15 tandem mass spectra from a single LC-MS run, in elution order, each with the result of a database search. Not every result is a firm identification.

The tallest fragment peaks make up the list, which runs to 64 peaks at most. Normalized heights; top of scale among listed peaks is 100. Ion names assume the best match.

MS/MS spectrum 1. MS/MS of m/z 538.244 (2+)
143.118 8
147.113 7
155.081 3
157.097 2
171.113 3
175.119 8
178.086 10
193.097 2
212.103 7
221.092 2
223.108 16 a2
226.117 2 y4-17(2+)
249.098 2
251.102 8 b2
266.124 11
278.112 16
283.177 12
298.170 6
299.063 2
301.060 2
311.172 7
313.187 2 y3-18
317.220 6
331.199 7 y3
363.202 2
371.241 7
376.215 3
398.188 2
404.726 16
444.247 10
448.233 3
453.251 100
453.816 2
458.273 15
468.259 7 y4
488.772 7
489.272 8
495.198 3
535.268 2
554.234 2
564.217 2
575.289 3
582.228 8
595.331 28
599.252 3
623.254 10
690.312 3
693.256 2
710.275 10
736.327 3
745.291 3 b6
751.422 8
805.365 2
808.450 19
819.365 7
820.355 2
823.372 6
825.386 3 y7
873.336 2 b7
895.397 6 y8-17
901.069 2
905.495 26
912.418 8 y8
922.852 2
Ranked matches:
1) YSDNQHQLA (0.75)

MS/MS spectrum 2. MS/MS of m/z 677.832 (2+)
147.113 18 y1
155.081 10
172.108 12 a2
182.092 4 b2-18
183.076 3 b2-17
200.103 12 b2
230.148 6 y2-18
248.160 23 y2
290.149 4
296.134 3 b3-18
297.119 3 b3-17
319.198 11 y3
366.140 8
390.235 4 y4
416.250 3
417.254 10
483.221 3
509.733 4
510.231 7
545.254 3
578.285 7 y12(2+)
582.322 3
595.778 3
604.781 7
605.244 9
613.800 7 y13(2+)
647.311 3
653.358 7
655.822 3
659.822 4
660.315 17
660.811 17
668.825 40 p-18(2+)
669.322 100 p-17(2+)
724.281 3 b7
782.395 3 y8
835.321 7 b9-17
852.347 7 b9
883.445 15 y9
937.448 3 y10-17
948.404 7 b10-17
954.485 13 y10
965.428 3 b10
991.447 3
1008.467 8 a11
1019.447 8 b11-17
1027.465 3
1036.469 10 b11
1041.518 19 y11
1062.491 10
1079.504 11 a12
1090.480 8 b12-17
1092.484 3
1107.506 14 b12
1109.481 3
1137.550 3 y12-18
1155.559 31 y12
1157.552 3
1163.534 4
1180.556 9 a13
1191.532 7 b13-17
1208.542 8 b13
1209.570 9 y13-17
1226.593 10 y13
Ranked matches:
1) QANSATEAGLAATK + a sodium ion in place of a proton (+21.982 Da) (site open) (0.90)
From protein: Uncharacterized protein (Bd2697, Q6MJS2)
Protein positions: 171-184

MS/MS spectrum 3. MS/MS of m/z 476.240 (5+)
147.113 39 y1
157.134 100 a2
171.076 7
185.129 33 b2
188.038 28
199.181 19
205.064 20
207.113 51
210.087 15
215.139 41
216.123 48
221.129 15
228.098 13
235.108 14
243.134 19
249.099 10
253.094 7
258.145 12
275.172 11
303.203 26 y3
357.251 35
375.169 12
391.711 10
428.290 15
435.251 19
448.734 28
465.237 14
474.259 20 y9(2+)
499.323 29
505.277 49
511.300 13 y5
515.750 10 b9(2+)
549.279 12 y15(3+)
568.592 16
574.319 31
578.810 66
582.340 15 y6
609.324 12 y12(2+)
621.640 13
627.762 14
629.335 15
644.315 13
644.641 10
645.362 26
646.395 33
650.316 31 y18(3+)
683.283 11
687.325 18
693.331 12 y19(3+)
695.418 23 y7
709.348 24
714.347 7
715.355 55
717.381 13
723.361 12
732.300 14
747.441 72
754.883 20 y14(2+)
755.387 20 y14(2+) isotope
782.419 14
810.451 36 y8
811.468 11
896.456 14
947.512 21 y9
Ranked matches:
1) ALLESSEHYQAAQHDLAAHGVK picked at isotope +2 (0.95)
Theoretical neutral mass: 2374.1666 Da
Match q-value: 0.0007
From protein: Dihydrolipoyl dehydrogenase (B9G79_05640, A0A1Z3N6K9)
Protein positions: 54-75
Order not fixed by the main ion series: A1-L2, S5-E7, A11-Q13, A18-H19, G20-V21

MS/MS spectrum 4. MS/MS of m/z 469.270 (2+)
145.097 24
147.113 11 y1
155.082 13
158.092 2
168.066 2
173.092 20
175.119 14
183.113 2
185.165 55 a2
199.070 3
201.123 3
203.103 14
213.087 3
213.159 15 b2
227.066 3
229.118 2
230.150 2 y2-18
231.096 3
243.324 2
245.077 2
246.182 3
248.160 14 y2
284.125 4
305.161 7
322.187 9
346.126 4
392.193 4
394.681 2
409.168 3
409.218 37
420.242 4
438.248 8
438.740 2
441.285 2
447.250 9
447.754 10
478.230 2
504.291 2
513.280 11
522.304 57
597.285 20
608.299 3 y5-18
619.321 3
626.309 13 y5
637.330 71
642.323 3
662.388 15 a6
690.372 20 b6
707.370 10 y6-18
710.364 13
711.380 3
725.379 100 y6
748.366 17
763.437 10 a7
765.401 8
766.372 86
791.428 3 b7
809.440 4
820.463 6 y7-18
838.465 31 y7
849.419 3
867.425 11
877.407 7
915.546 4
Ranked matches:
1) VIVNLETK, carrying a sodium ion in place of a proton (+21.982 Da) at an undetermined site (0.90)

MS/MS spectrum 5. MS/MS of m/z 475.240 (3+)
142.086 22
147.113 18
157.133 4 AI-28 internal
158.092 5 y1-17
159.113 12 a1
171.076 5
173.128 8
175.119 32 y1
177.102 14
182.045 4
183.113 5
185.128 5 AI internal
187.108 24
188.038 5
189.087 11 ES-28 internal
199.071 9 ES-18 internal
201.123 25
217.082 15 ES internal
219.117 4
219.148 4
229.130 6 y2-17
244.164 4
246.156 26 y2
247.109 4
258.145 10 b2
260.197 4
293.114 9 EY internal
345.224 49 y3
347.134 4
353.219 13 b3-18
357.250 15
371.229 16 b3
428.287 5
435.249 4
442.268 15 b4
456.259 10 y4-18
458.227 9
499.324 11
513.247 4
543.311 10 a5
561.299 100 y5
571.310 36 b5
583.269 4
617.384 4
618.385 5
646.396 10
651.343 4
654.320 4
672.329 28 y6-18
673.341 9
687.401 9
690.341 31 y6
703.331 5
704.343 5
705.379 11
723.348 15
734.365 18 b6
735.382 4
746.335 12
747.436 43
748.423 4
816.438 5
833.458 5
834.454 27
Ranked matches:
1) K[Carboxymethyl]AIAEYESEVAR (0.75)

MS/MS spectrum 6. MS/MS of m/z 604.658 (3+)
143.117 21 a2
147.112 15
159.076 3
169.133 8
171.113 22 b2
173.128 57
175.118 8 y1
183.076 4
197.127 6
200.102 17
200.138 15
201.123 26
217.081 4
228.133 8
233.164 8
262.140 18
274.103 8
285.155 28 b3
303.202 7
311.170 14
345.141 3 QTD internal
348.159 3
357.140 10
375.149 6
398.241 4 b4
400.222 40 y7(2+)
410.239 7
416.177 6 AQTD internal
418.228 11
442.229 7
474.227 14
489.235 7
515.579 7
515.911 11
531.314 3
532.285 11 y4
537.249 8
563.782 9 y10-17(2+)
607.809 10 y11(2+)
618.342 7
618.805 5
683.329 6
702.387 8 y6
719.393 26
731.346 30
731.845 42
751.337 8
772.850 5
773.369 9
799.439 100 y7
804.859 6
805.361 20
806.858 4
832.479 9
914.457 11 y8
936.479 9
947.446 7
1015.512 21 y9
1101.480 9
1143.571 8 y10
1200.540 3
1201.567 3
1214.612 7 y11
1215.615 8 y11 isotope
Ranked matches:
1) AVNLTVAQTDPGIK[Carbamidomethyl]GDR (0.70)

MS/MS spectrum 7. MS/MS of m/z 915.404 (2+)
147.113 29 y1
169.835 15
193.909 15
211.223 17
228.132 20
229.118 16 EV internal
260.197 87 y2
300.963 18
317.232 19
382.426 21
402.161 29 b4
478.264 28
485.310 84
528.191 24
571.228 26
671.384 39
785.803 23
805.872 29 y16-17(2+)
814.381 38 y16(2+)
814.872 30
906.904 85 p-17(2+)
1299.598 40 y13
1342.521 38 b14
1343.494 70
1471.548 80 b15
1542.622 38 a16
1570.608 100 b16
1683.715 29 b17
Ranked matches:
1) SDQAESAAASEGTDEVLK with a sodium ion in place of a proton (+21.982 Da) (unlocalised) (0.35)

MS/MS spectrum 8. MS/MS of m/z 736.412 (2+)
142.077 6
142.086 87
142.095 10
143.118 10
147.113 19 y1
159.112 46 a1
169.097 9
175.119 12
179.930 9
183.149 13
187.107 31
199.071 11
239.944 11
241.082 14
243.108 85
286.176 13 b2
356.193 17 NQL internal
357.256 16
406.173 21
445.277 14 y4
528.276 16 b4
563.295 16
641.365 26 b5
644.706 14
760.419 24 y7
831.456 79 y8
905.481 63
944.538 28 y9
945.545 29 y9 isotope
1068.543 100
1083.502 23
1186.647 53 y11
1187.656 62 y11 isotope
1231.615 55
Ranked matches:
1) K[Carboxymethyl]VNQLASEVNALK (0.75)

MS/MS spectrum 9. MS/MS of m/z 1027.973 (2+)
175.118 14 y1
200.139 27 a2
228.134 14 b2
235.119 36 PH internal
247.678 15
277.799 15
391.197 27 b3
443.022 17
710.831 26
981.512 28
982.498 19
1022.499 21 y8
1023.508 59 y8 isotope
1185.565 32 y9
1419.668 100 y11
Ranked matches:
1) NLYDEPHYYSALSYYR picked at isotope +1 (0.90)
Theoretical neutral mass: 2052.9218 Da
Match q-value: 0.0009
From protein: Uncharacterized protein (pilF, Q6MGU2)
Protein positions: 198-213
Order not fixed by the main ion series: N1-L2, D4-E5, P6-H7, Y9-Y15

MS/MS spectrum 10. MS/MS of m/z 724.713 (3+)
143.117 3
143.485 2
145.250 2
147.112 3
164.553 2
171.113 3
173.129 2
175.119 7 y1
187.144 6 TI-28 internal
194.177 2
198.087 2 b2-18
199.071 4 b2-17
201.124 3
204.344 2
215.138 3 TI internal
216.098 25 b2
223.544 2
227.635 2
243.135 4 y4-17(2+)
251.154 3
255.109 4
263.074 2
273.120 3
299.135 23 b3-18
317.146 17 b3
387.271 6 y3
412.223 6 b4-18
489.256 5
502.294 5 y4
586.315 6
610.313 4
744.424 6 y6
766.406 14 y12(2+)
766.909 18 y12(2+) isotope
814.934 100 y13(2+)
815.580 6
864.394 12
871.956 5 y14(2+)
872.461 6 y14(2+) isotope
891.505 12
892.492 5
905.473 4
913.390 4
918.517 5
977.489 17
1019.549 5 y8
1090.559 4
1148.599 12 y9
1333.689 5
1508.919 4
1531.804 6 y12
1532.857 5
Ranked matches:
1) SQTINPPTK[Carbamidomethyl]EQFLEDLVR (0.75)

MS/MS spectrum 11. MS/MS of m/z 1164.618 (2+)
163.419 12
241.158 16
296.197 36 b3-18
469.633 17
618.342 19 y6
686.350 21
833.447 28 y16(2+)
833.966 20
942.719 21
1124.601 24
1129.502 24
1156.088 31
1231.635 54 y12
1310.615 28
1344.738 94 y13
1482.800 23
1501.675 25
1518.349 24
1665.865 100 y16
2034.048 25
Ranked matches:
1) VTLAYNPSHLETVNAVALGMAR picked at isotope +1 (0.60)

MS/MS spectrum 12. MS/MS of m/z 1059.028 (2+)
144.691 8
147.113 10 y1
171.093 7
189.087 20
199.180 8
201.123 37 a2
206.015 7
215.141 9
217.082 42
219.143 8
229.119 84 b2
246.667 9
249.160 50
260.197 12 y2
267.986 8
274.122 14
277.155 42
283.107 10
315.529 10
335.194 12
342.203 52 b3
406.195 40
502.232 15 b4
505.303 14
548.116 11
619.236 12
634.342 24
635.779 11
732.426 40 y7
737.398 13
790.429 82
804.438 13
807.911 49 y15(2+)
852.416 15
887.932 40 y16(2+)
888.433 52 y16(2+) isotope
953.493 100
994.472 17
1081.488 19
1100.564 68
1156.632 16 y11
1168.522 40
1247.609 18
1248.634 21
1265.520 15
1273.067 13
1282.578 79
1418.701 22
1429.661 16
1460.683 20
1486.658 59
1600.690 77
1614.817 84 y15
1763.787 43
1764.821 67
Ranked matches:
1) DIIC[Carbamidomethyl]PTEMSHSISASNLLK picked at isotope +1 (0.90)
Theoretical neutral mass: 2115.0340 Da
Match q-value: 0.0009
From protein: Threonine ammonia-lyase (B9G79_13350, A0A1Z3NAI7)
Protein positions: 17-35
Order not fixed by the main ion series: D1-I2, P5-M8, S9-I12, S13-L17

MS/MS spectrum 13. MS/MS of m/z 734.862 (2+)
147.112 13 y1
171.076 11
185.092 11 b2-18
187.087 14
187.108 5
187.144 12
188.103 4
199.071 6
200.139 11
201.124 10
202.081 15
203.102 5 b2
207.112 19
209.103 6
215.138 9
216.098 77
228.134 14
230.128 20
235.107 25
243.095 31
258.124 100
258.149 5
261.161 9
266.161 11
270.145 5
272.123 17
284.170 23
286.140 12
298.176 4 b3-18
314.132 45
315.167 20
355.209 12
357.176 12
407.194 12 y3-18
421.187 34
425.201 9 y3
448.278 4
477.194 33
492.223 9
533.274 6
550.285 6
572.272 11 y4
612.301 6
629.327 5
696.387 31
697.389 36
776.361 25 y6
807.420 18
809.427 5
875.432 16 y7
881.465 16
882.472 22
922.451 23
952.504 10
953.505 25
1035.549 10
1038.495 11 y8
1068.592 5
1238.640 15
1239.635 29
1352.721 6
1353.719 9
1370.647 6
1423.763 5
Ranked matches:
1) TTLNYVGFFYDK picked at isotope +1 (0.90)
Theoretical neutral mass: 1466.7082 Da
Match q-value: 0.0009
From protein: Uncharacterized protein (Bd1662, Q6MMG9)
Protein positions: 39-50
Order not fixed by the main ion series: L3-N4, G7-F8, Y10-D11

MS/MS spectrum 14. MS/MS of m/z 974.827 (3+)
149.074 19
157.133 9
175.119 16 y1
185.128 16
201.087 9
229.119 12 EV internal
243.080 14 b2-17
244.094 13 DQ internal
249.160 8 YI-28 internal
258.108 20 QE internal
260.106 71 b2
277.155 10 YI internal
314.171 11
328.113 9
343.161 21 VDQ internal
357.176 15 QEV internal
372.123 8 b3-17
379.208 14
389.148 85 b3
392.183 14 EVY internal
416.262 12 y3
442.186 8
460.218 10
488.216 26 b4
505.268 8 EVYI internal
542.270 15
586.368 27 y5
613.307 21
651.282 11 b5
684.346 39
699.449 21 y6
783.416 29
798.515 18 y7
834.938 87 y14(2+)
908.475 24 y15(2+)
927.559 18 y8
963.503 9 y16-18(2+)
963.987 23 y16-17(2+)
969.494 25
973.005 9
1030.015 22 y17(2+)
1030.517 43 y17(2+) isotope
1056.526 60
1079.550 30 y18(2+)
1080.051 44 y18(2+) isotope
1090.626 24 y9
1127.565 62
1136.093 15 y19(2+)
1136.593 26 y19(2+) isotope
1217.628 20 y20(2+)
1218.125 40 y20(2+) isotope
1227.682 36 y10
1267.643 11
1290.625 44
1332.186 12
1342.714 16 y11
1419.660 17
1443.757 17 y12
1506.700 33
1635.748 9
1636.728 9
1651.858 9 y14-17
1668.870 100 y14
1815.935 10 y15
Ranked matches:
1) MQEVYIVDQFPQTDHYEVLGLLQR picked at isotope +1 (0.98)
Theoretical neutral mass: 2920.4429 Da
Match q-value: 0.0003
From protein: Uncharacterized RNA methyltransferase Bd2056 (Bd2056, Q6MLF5)
Protein positions: 362-385
Order not fixed by the main ion series: M1-Q2, D8-Q9, P11-Q12, G20-L21, L22-Q23

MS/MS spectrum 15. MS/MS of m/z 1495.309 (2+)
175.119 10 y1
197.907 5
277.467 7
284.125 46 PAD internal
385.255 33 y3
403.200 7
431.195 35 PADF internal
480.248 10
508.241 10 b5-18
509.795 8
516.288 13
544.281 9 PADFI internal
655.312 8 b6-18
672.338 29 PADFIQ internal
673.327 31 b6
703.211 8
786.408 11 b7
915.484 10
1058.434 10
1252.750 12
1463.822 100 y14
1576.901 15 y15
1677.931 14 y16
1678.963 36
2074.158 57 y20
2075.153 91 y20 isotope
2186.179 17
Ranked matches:
1) ELPADFIQPDAITIPDEIIGNVAAVPIR picked at isotope +2 (0.85)
Theoretical neutral mass: 2986.6015 Da
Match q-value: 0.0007
Order not fixed by the main ion series: E1-F6, P9-I12, P15-V25, P26-I27

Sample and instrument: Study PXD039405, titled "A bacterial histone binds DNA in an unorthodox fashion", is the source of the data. The sample: organism: Bdellovibrio bacteriovorus; material: cells; extract: whole cell extract; method: Q Exactive, HCD, 120 min gradient. The digesting enzyme was trypsin. The experiment used HCD for fragmentation.